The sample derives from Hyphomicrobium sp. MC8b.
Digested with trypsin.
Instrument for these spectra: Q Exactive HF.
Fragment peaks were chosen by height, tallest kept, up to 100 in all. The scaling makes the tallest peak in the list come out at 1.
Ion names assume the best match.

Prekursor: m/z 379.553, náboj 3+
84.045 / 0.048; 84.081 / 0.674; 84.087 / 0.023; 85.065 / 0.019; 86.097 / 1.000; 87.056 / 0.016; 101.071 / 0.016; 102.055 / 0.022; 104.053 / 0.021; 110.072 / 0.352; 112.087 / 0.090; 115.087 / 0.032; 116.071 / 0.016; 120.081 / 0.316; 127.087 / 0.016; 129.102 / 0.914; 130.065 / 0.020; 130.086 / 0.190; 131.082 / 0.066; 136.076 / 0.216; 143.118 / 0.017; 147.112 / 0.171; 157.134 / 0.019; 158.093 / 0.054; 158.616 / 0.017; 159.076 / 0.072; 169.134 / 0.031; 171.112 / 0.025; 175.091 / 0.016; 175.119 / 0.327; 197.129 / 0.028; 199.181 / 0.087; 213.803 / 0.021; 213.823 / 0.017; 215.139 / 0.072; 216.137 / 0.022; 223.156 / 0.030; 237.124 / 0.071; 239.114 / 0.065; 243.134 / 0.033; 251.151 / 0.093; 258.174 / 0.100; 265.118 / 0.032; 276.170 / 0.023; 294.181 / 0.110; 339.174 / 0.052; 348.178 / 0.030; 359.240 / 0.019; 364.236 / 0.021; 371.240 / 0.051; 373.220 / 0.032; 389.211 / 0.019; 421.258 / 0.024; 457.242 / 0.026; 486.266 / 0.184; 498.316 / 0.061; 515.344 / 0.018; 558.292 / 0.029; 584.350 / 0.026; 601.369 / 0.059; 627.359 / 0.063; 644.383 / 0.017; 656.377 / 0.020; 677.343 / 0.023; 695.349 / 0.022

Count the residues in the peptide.
Residue count: 9.

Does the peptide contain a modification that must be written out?
No, none to report.

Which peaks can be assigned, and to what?
147.112 (y1), 294.181 (y2), 457.242 (y3), 558.292 (y4), 695.349 (y5), 348.178 (y5²⁺), 216.137 (b2), 129.102 (y1-H2O), 130.086 (y1-NH3), 276.170 (y2-H2O), 677.343 (y5-H2O), 339.174 (y5-H2O²⁺), 364.236 (internal-LLH), 84.081 (K-NH3 immonium), 86.097 (L/I immonium), 110.072 (H immonium), 120.081 (F immonium), 136.076 (Y immonium)

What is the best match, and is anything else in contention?
SKLLHTYFK [very high, 99%]

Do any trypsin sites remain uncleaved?
The count is 1, after K2.

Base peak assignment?
The peak at m/z 86.097 belongs to L/I immonium, i.e. the immonium ion of leucine or isoleucine.

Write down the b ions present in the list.
b2.

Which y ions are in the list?
y1, y2, y3, y4 and y5.